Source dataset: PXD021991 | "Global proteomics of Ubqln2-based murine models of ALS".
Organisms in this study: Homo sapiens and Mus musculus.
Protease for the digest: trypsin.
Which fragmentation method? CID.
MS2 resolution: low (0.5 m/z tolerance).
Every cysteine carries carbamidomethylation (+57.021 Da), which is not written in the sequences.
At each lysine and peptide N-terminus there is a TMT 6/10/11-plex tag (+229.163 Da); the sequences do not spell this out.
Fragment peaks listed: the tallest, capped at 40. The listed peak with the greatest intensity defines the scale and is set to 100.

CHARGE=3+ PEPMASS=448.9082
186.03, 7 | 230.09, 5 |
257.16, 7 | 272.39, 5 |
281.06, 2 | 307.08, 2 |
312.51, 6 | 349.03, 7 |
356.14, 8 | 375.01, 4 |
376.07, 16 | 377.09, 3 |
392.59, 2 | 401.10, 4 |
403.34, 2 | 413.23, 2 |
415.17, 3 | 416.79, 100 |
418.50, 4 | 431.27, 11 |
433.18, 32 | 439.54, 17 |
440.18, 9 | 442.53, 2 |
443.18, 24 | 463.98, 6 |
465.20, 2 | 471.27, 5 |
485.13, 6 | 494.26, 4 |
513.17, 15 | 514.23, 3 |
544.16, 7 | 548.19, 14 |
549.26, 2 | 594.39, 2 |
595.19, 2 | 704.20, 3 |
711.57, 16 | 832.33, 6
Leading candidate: ANECQHK - 99%
Mods: only the fixed ones
Elemental formula: C50[13C]8H95N15[15N]2O17S
Calculated mass: 1343.7022 Da
Precursor error: +0.5 ppm
Bonds covered: 5 of 6
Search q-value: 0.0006
From protein: Citron Rho-interacting kinase (Cit, P49025)
Position in protein: 602-608
Organism: Mus musculus
Fragment annotation: 376.07 (y1), 377.09 (y1 M+1), 401.10 (y4(2+)), 415.17 (b2), 416.79 (b5(2+)), 443.18 (p-18(3+)), 485.13 (b6(2+)), 513.17 (y2), 514.23 (y2 M+1), 544.16 (b3), 704.20 (b4), 832.33 (b5)